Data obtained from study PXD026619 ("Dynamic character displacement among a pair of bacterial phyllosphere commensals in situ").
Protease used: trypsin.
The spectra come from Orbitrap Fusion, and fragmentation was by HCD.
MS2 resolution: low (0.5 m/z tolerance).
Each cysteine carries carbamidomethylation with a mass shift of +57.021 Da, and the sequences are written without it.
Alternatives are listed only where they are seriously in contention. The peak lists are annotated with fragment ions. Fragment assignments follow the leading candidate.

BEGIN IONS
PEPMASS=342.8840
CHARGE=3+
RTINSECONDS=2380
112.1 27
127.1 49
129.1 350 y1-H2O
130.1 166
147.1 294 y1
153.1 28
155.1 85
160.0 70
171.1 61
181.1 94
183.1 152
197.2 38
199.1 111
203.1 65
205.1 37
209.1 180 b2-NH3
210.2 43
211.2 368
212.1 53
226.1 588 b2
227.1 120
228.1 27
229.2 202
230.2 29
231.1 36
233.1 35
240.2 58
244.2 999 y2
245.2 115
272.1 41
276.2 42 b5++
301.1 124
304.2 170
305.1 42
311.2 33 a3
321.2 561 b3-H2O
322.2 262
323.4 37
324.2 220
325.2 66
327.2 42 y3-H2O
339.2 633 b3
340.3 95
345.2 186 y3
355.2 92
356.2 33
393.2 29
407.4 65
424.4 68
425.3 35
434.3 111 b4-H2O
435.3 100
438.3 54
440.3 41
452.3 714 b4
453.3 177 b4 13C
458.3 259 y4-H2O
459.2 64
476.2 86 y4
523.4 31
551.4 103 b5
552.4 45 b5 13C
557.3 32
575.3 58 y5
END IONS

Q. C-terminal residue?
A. Lysine (K).

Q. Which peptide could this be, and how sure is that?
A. KPLIVMTPK, probability 99%

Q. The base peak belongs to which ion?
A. The peak at m/z 244.2 comes from y2, that is, the last 2 residues (PK), charge 1+.

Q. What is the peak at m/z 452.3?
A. That peak, m/z 452.3, is b4: the first 4 residues (KPLI), charge 1+.

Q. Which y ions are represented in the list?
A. y1, y2, y3, y4 and y5.

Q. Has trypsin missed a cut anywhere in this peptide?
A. Zero.